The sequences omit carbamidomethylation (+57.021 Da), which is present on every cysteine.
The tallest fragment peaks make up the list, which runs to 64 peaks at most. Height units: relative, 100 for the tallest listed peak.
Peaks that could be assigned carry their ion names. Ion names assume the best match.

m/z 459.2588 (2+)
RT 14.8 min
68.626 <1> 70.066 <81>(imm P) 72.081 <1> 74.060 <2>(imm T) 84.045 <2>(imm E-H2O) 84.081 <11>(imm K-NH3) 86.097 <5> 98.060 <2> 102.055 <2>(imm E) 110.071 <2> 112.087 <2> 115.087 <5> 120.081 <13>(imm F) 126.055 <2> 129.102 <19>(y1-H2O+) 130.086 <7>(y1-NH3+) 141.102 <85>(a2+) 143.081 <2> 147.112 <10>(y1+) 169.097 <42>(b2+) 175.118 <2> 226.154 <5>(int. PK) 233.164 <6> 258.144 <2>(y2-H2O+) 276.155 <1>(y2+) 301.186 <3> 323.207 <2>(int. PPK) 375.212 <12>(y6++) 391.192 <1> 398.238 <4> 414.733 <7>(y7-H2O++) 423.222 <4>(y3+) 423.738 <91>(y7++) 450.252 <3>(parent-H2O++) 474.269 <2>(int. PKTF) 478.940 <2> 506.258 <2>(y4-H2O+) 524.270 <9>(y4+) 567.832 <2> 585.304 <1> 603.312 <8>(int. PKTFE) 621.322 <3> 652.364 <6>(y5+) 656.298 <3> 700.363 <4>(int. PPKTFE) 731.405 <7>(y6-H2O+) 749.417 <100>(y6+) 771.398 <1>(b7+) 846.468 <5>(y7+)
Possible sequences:
- APPKTFEK | very high
PTMs: none; Molecular formula: C43H68N10O12; Monoisotopic mass: 916.5018 Da; Cleavages seen: 7 of 7; Order not fixed by the main ion series: none

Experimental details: The material is from Homo sapiens. Experimental condition: strain: HEK293T; material: cells. The protease here was trypsin. The technique used to fragment the peptides was HCD.